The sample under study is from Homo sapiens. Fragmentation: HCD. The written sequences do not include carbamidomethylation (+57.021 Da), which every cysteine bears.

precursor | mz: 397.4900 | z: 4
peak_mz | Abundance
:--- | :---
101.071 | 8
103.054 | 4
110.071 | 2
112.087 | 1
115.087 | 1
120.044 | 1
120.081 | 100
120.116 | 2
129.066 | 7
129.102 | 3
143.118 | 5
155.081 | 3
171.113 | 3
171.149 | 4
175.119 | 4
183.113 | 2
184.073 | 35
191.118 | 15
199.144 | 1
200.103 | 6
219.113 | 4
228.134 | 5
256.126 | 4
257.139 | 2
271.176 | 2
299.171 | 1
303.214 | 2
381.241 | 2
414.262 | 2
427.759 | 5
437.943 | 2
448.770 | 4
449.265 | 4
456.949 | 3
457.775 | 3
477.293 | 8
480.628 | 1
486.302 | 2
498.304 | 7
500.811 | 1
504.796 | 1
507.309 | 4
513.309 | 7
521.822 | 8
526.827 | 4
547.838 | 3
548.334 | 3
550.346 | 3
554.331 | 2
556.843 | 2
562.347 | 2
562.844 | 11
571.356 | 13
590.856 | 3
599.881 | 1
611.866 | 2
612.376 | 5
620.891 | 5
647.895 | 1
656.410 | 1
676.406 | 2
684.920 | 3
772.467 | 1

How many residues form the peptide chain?
Peptide length = 14 residues.

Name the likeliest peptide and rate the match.
FAGAVVAAVRWRRK
P(correct): 99%
Other contenders: none

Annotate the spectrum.
| m/z | ion |
|---|---|
| 120.08 | immonium F |
| 191.12 | a2 |
| 571.36 | y9^2 |
| 562.84 | y9-NH3^2 |
| 521.82 | y8^2 |
| 101.07 | int AG-CO |
| 129.07 | int AG |
| 513.31 | y8-NH3^2 |
| 200.10 | int AGA |
| 143.12 | int AV-CO |
| 620.89 | y10^2 |
| 612.38 | y10-NH3^2 |
| 228.13 | int GAV |
| 171.15 | int VV-CO |
| 219.11 | b2 |
| 171.11 | int AV |
| 684.92 | y12^2 |
| 456.95 | y12^3 |
| 129.10 | y1-H2O |
| 414.26 | y10^3 |
| 486.30 | y7^2 |
| 676.41 | y12-NH3^2 |
| 437.94 | y11^3 |
| 303.21 | y2 |
| 381.24 | y9^3 |
| 299.17 | int AGAV |
| 199.14 | int VV |
| 656.41 | y11^2 |
| 112.09 | immonium R-NH3 |
| 480.63 | y13^3 |
| 647.90 | y11-NH3^2 |

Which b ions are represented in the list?
b2.

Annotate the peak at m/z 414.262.
That peak, m/z 414.262, is y10^3: the last 10 residues (VVAAVRWRRK), charge 3+.